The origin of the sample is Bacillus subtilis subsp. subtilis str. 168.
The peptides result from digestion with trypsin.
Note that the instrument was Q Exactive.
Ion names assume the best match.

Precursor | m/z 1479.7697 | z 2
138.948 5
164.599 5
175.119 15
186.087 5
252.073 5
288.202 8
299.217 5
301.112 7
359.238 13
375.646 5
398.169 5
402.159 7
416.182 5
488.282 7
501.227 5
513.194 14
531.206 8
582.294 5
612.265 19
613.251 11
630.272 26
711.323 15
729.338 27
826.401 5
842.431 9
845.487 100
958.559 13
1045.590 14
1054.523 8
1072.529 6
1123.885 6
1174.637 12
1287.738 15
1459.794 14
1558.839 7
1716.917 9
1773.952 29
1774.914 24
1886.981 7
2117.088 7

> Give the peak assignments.
y1 175.119 | internal-NA 186.087 | y2 288.202 | internal-NAD 301.112 | y3 359.238 | b4-H2O 398.169 | internal-TNAD 402.159 | b4 416.182 | y4 488.282 | b5-H2O 513.194 | b5 531.206 | b6-H2O 612.265 | b6-NH3 613.251 | b6 630.272 | b7-H2O 711.323 | b7 729.338 | b8 842.431 | y7 845.487 | y8 958.559 | y9 1045.590 | b10-H2O 1054.523 | b10 1072.529 | y10 1174.637 | y11 1287.738 | y13 1459.794 | y14 1558.839 | y16 1716.917 | y17 1773.952 | y20 2117.088

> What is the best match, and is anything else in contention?
ETNADVVITEIGGTVGDIESLPFLEAIR - very strong, 99%